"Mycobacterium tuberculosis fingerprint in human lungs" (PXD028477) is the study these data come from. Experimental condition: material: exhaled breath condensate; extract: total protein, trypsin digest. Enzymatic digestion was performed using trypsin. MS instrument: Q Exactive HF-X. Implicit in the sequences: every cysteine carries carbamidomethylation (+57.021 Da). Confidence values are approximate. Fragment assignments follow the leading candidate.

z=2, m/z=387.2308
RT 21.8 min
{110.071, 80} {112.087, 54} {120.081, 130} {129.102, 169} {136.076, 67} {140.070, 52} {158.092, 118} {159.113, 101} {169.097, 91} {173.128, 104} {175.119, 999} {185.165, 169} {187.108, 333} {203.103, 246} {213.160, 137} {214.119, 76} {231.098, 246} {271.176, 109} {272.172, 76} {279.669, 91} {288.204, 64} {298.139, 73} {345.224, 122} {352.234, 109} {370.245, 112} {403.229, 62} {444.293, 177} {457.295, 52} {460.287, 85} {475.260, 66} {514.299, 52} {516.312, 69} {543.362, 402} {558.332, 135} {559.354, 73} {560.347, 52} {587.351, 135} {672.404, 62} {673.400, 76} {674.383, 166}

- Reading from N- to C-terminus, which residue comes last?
  R, arginine.

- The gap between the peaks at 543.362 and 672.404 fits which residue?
  The two peaks differ by 129.042; this matches glutamate (E), residue mass 129.043.

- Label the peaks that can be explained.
  175.119 y1; 288.204 y2; 345.224 y3; 444.293 y4; 543.362 y5; 672.404 y6; 231.098 b2; 158.092 y1-NH3; 271.176 y2-NH3; 203.103 a2; 112.087 imm(R-NH3)

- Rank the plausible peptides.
  #1 TEVVGLR (99%)

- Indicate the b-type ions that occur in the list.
  b2.

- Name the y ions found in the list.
  y1, y2, y3, y4, y5 and y6.